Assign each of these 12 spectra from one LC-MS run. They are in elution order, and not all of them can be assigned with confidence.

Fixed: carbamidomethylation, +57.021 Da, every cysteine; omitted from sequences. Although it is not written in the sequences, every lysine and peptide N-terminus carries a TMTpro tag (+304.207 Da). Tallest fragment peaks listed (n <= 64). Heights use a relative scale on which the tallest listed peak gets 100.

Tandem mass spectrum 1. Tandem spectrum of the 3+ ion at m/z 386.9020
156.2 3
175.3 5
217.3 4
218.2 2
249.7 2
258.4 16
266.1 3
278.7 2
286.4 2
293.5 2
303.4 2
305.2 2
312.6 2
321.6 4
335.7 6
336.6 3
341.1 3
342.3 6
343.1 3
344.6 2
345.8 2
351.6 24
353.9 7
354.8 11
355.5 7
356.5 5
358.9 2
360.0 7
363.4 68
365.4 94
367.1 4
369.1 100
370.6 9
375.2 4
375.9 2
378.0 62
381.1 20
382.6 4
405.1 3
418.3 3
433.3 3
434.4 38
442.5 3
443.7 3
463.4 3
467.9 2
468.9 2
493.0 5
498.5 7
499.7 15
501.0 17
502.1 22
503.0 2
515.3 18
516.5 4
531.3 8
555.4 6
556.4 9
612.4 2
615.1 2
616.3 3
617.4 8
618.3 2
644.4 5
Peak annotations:
| m/z | ion |
|---|---|
| 175.3 | y1 |
| 418.3 | y3 |
| 515.3 | y4 |
| 258.4 | y4++ |
| 363.4 | y6++ |
| 434.4 | b1 |
| 531.3 | b2 |
| 644.4 | b3 |
| 381.1 | p-H2O+++ |
Hits:
1) EPLPSRR: 50%

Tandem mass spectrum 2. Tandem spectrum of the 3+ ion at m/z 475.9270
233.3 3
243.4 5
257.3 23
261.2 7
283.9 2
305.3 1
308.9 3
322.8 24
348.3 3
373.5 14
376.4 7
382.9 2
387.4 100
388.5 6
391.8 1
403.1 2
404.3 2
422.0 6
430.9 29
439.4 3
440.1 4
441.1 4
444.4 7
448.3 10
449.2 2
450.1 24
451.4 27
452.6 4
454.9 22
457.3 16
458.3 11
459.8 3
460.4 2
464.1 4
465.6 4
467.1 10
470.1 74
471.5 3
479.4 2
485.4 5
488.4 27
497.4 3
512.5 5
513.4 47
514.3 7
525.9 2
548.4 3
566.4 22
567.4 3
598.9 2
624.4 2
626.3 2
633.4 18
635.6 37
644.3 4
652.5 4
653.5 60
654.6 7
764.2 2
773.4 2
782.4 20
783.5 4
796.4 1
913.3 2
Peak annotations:
| m/z | ion |
|---|---|
| 451.4 | y1 |
| 566.4 | y2 |
| 653.5 | y3 |
| 782.4 | y4 |
| 457.3 | y5++ |
| 376.4 | b1 |
| 513.4 | b2 |
| 257.3 | b2++ |
| 322.8 | b3++ |
| 773.4 | b4 |
| 387.4 | b4++ |
| 430.9 | b5++ |
| 488.4 | b6++ |
| 548.4 | y2-H2O |
| 448.3 | y5-H2O++ |
| 348.3 | a1 |
| 485.4 | a2 |
| 470.1 | p-H2O+++ |
| 452.6 | y1 13C |
| 514.3 | b2 13C |
| 567.4 | y2 13C |
| 654.6 | y3 13C |
| 783.5 | y4 13C |
Hits:
1) AHMESDK: 99%
Monoisotopic mass: 1424.7579 Da
Precursor mass error: +0.9 ppm
Source protein: Nuclear pore complex protein Nup98-Nup96 (NUP98, P52948)
Residues: 1624-1630

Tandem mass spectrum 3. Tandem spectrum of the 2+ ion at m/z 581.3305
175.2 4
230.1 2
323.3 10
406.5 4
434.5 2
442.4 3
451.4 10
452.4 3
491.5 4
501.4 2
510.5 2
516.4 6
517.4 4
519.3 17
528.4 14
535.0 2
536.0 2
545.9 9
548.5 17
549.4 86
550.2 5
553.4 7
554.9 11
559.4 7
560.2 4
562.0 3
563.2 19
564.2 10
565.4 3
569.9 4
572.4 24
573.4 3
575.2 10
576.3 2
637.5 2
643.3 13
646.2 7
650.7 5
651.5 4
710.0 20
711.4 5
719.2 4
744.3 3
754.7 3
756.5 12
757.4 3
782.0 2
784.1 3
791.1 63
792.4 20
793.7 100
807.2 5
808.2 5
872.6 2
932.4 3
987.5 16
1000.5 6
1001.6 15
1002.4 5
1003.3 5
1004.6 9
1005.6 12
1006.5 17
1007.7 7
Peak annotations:
| m/z | ion |
|---|---|
| 175.2 | y1 |
| 643.3 | y6 |
| 756.5 | y7 |
| 519.3 | b2 |
| 872.6 | b6 |
| 987.5 | b7 |
| 501.4 | b2-H2O |
| 572.4 | p-H2O++ |
| 757.4 | y7 13C |
Hits:
1) TLPGAQDR: 85%
Monoisotopic mass: 1160.6474 Da
Precursor mass error: -0.8 ppm
Source protein: Protein ABHD15 (ABHD15, Q6UXT9)
Residues: 37-44

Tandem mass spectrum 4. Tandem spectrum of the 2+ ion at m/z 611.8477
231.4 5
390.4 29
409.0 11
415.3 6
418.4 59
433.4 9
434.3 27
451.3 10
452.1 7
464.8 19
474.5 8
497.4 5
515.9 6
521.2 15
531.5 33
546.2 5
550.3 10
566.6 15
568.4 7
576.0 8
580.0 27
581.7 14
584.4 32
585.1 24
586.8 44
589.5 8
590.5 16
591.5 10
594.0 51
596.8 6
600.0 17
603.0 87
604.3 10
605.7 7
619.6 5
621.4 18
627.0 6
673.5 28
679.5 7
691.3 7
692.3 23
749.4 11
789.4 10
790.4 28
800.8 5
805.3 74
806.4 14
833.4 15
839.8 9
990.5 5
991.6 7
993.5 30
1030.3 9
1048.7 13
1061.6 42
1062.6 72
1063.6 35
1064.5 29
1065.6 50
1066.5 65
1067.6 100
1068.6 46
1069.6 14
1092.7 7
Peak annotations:
| m/z | ion |
|---|---|
| 550.3 | y4 |
| 621.4 | y5 |
| 692.3 | y6 |
| 805.3 | y7 |
| 418.4 | b1 |
| 531.5 | b2 |
| 673.5 | b4 |
| 833.4 | b5 |
| 1048.7 | b7 |
| 604.3 | y5-NH3 |
| 584.4 | b3-H2O |
| 390.4 | y3 or a1 |
| 603.0 | p-H2O++ |
| 806.4 | y7 13C |
Hits:
1) LLAACSQR: 90%
Monoisotopic mass: 1221.6824 Da
Precursor mass error: -1.3 ppm
Source protein: Rhotekin (RTKN, Q9BST9)
Residues: 58-65

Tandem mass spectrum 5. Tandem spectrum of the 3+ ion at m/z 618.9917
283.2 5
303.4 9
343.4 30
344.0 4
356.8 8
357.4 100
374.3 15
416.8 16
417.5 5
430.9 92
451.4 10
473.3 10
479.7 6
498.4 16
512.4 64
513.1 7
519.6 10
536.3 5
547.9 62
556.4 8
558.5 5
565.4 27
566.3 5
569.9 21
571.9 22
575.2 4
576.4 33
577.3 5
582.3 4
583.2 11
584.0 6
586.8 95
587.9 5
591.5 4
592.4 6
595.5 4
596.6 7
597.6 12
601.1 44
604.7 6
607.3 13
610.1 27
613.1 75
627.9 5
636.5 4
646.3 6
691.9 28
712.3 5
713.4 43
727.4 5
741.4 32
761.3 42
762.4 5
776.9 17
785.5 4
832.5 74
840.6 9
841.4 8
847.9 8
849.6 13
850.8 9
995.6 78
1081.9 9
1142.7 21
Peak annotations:
| m/z | ion |
|---|---|
| 303.4 | y2 |
| 374.3 | y3 |
| 473.3 | y4 |
| 601.1 | y5 |
| 761.3 | y6 |
| 832.5 | y7 |
| 416.8 | y7++ |
| 995.6 | y8 |
| 498.4 | y8++ |
| 1142.7 | y9 |
| 571.9 | y9++ |
| 519.6 | b2 |
| 576.4 | b3 |
| 713.4 | b4 |
| 357.4 | b4++ |
| 430.9 | b5++ |
| 512.4 | b6++ |
| 547.9 | b7++ |
| 627.9 | b8++ |
| 691.9 | b9++ |
| 741.4 | b10++ |
| 776.9 | b11++ |
| 558.5 | b3-H2O |
| 613.1 | p-H2O+++ |
| 577.3 | b3 13C |
| 762.4 | y6 13C |
Hits:
1) ITGHFYACQVAQR: 99%
Monoisotopic mass: 1853.9531 Da
Precursor mass error: +0.1 ppm
Source protein: Insulin-like growth factor 2 mRNA-binding protein 3 (IGF2BP3, O00425)
Residues: 539-551

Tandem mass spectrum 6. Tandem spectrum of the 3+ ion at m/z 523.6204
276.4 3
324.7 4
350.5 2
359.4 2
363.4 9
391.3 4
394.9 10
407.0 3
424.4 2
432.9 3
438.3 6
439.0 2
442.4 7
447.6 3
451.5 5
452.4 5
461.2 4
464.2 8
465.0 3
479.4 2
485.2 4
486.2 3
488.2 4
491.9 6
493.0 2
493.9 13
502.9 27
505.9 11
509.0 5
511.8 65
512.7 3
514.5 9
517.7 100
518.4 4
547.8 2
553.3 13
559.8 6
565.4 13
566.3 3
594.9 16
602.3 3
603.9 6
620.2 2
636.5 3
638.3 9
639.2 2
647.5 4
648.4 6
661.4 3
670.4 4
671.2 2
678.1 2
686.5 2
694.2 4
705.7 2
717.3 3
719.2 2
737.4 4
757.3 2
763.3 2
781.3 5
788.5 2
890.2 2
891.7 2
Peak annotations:
| m/z | ion |
|---|---|
| 363.4 | y3 |
| 464.2 | y4 |
| 565.4 | y5 |
| 694.2 | y6 |
| 781.3 | y7 |
| 717.3 | b4 |
| 788.5 | b5 |
| 394.9 | b5++ |
| 502.9 | b7++ |
| 553.3 | b8++ |
| 493.9 | b7-H2O++ |
| 594.9 | b9-H2O++ |
| 638.3 | b10-H2O++ |
| 517.7 | p-H2O+++ |
| 465.0 | y4 13C |
| 566.3 | y5 13C |
Hits:
1) ALLDASETTSTR: 99%
Monoisotopic mass: 1567.8378 Da
Precursor mass error: +1.0 ppm
Source protein: E3 ubiquitin/ISG15 ligase TRIM25 (TRIM25, Q14258)
Residues: 250-261

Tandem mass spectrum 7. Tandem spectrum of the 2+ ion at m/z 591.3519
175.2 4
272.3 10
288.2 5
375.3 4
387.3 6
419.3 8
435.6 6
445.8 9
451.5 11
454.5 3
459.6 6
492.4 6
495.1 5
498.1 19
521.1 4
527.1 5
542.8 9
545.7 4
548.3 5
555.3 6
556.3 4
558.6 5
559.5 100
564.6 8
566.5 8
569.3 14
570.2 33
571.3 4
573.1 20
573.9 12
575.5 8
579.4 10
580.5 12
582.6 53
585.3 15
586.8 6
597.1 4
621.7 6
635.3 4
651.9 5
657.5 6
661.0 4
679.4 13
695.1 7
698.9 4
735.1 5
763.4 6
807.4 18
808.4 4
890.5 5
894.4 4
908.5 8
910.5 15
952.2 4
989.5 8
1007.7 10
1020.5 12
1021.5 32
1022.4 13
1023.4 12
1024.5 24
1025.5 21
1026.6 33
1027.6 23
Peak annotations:
| m/z | ion |
|---|---|
| 175.2 | y1 |
| 375.3 | y3 |
| 763.4 | y6 |
| 419.3 | b1 |
| 566.5 | b2 |
| 679.4 | b3 |
| 807.4 | b4 |
| 908.5 | b5 |
| 1007.7 | b6 |
| 548.3 | b2-H2O |
| 890.5 | b5-H2O |
| 989.5 | b6-H2O |
| 582.6 | p-H2O++ |
| 808.4 | b4 13C |
Hits:
1) NFLQTVR: 65%

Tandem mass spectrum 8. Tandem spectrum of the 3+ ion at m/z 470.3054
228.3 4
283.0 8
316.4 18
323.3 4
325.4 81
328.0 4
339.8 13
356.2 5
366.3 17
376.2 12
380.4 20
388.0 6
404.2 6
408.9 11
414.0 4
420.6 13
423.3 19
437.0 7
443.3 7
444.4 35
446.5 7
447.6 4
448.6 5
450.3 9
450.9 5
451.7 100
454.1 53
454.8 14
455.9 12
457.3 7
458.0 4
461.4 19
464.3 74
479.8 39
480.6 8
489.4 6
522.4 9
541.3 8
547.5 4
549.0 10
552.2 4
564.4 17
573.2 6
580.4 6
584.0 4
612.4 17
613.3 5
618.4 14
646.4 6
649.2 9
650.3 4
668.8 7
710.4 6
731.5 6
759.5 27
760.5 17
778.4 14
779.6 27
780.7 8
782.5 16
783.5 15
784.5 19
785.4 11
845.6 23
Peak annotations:
| m/z | ion |
|---|---|
| 522.4 | y2 |
| 376.2 | b1 |
| 759.5 | b4 |
| 380.4 | b4++ |
| 444.4 | b5++ |
| 479.8 | b6++ |
| 464.3 | p-H2O+++ |
| 760.5 | b4 13C |
Hits:
1) AARRQAK: 65%
2) ALLENIK: 5%
Different peptides fit this precursor.

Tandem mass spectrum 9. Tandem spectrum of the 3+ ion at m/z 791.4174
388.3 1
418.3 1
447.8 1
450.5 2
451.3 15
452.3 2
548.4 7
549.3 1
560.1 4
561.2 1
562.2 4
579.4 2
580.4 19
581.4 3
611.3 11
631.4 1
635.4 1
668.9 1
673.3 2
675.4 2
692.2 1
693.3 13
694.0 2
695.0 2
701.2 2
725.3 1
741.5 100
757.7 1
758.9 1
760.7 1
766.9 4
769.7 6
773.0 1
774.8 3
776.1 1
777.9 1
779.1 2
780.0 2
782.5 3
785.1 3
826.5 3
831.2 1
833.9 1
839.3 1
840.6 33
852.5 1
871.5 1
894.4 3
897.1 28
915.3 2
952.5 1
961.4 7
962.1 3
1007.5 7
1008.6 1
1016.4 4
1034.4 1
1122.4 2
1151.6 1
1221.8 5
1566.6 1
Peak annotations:
| m/z | ion |
|---|---|
| 451.3 | y1 |
| 580.4 | y2 |
| 693.3 | y3 |
| 1151.6 | y7 |
| 894.4 | b5 |
| 1007.5 | b6 |
| 1122.4 | b7 |
| 1221.8 | b8 |
| 611.3 | b8++ |
| 840.6 | b12++ |
| 897.1 | b13++ |
| 961.4 | b14++ |
| 774.8 | b11-H2O++ |
| 452.3 | y1 13C |
| 581.4 | y2 13C |
| 1008.6 | b6 13C |
Hits:
1) LGCCVIDVDDDILEK: 99%
Monoisotopic mass: 2371.2260 Da
Precursor mass error: +1.8 ppm
Source protein: Threonine synthase-like 1 (THNSL1, Q8IYQ7)
Residues: 79-93

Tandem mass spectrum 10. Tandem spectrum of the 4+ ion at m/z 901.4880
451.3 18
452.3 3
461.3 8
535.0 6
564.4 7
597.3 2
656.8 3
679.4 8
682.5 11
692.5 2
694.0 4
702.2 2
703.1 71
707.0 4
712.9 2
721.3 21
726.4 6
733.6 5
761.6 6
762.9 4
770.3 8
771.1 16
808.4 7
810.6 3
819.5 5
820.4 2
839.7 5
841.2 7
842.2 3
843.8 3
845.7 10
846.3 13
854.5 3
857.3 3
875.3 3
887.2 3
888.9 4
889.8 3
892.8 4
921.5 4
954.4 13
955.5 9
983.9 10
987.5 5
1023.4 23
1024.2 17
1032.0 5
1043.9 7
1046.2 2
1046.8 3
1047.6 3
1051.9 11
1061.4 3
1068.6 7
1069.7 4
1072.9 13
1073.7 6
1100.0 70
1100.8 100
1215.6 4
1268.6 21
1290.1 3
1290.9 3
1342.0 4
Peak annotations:
| m/z | ion |
|---|---|
| 451.3 | y1 |
| 564.4 | y2 |
| 679.4 | y3 |
| 703.1 | y10++ |
| 1268.6 | y21++ |
| 921.5 | b5 |
| 461.3 | b5++ |
| 1068.6 | b6 |
| 1100.0 | b17++ |
| 452.3 | y1 13C |
| 1069.7 | b6 13C |
Hits:
1) NFQNIFPPSATLHLSNIPPSVSEEDLK: 90%
Monoisotopic mass: 3601.9277 Da
Precursor mass error: -1.3 ppm
Source protein: Polypyrimidine tract-binding protein 1 (PTBP1, P26599)
Residues: 471-497

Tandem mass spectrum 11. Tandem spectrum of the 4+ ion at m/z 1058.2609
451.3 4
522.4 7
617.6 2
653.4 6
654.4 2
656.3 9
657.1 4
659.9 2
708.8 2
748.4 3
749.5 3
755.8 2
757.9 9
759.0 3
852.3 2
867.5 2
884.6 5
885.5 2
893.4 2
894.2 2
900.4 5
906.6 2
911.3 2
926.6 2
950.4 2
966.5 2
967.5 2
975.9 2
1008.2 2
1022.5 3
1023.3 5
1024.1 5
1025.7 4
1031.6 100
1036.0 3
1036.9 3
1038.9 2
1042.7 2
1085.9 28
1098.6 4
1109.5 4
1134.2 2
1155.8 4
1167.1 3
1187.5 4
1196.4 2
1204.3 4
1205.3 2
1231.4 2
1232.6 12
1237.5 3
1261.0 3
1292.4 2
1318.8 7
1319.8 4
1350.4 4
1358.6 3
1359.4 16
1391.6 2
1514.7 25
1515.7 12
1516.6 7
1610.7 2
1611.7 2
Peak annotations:
| m/z | ion |
|---|---|
| 451.3 | y1 |
| 522.4 | y2 |
| 653.4 | y3 |
| 867.5 | y5 |
| 1025.7 | y7 |
| 1232.6 | y21++ |
| 1514.7 | b10 |
| 757.9 | b10++ |
| 1085.9 | b17++ |
| 1134.2 | b18++ |
| 654.4 | y3 13C |
| 1515.7 | b10 13C |
Hits:
1) CWSSDTYNPVPGVMDGVPSANNYQGGFGTTLMAK: 90%
Monoisotopic mass: 4229.0153 Da
Precursor mass error: -0.2 ppm
Source protein: 3-hydroxyisobutyrate dehydrogenase, mitochondrial (HIBADH, P31937)
Residues: 251-284

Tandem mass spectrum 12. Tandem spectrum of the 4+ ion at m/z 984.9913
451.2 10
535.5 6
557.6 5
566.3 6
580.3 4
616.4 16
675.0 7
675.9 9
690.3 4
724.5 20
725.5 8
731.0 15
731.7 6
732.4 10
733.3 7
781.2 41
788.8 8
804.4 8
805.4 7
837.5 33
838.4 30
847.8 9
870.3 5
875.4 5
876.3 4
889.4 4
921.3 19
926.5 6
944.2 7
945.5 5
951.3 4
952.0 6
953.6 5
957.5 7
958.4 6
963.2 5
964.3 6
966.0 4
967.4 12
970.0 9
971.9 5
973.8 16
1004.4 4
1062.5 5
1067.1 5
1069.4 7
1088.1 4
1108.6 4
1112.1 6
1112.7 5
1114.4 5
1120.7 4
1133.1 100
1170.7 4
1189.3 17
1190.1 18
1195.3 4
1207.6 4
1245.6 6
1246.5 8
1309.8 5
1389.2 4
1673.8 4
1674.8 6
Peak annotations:
| m/z | ion |
|---|---|
| 451.2 | y1 |
| 580.3 | y2 |
| 1069.4 | y6 |
| 731.0 | y9++ |
| 1189.3 | y17++ |
| 1245.6 | y18++ |
| 616.4 | b3 |
| 1004.4 | b7 |
| 724.5 | b12++ |
| 781.2 | b13++ |
| 1673.8 | b14 |
| 837.5 | b14++ |
| 1674.8 | b14 13C |
Hits:
1) DPVPSGFSAGEVLIPLADEYDPM(ox)FPNDYEK: 90%
Monoisotopic mass: 3935.9312 Da
Precursor mass error: +1.2 ppm
Source protein: Splicing factor 45 (RBM17, Q96I25)
Residues: 81-110

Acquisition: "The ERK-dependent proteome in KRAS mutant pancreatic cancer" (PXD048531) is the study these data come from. Taxonomy: Homo sapiens. Experimental condition: material: cultured cells; health: pancreatic ductal adenocarcinoma (KRAS mutant); extract: total peptides (global proteome); multiplexed conditions: SCH772984 1 uM vs vehicle (DMSO), 1 h and 24 h; fraction: 15. Digestion was done with trypsin. The instrument in this experiment was Orbitrap Fusion Lumos; ions were fragmented by CID. The fragment scans are low resolution (about ±0.5 m/z).